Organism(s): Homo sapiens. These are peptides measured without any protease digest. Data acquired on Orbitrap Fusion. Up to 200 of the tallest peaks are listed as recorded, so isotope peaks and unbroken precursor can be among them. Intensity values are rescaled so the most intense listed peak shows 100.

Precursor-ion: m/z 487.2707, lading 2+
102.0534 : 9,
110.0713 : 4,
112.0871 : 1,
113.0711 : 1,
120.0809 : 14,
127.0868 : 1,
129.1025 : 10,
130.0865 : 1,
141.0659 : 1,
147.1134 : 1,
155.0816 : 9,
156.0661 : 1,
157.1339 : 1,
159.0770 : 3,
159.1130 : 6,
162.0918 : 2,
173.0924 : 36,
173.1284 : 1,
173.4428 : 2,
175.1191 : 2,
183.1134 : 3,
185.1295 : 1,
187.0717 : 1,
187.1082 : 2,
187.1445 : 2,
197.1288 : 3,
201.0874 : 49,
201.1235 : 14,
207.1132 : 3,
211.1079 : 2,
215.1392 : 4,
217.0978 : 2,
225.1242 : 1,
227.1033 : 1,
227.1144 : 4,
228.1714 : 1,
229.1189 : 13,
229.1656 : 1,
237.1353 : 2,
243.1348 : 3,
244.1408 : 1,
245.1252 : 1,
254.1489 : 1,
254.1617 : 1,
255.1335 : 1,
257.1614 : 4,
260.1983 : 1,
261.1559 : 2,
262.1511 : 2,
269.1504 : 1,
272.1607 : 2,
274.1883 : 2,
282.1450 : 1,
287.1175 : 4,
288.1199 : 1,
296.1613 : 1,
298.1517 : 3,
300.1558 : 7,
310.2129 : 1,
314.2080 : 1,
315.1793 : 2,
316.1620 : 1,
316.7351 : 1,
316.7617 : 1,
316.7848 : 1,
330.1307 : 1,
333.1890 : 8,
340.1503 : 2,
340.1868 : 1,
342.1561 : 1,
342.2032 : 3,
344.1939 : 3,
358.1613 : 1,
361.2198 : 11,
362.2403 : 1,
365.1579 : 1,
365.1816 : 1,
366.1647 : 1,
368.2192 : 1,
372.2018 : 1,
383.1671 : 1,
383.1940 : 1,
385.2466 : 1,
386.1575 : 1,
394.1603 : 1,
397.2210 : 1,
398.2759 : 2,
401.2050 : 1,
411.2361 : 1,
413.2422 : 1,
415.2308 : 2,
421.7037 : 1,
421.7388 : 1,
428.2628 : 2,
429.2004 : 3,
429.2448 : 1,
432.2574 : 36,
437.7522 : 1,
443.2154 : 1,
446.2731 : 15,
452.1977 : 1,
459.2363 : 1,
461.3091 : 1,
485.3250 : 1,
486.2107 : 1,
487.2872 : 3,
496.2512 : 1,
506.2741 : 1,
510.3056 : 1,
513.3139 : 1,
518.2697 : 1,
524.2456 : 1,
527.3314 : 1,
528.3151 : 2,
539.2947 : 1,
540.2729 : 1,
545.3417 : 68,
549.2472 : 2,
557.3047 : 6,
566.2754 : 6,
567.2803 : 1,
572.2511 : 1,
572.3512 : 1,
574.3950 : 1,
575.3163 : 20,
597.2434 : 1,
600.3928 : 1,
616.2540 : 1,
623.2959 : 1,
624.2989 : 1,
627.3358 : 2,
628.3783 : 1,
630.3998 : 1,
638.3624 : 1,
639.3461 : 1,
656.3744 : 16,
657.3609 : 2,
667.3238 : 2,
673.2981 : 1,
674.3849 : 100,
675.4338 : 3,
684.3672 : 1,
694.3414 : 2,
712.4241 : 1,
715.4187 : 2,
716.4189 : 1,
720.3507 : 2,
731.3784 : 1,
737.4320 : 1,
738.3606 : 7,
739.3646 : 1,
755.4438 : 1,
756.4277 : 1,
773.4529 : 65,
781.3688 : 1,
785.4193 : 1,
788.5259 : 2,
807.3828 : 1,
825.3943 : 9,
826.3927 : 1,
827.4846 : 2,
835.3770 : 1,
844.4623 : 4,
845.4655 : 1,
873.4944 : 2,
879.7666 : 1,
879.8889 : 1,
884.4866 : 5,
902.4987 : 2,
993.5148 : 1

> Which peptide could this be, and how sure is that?
- AEVELASRV (confidence 99%)

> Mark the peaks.
112.0871 immonium R-NH3 | 141.0659 internal AS-H2O | 157.1339 internal LA-CO | 159.0770 internal AS | 173.0924 a2 | 185.1295 internal LA | 201.0874 b2 | 201.1235 internal EV-CO | 211.1079 internal EV-H2O | 215.1392 internal EL-CO | 225.1242 internal EL-H2O | 229.1189 internal EV | 243.1348 internal EL | 244.1408 internal SR | 257.1614 y2-NH3 | 272.1607 a3 | 274.1883 y2 | 282.1450 b3-H2O | 300.1558 b3 | 315.1793 internal ASR | 340.1503 internal EVE-H2O | 342.2032 internal VEL | 344.1939 y3-NH3 | 358.1613 internal EVE | 361.2198 y3 | 401.2050 a4 | 413.2422 internal VELA | 415.2308 y4-NH3 | 428.2628 internal LASR | 429.2004 b4 | 432.2574 y4 | 527.3314 y5-H2O | 528.3151 y5-NH3 | 545.3417 y5 | 656.3744 y6-H2O | 657.3609 y6-NH3 | 674.3849 y6 | 755.4438 y7-H2O | 756.4277 y7-NH3 | 773.4529 y7 | 884.4866 y8-H2O | 902.4987 y8
Likely co-fragmented peptide: SVITIVKSK (2+, m/z 487.82): 147.1134 y1 | 187.1082 b2 | 362.2403 y3 | 461.3091 y4 | 574.3950 y5 | 788.5259 y7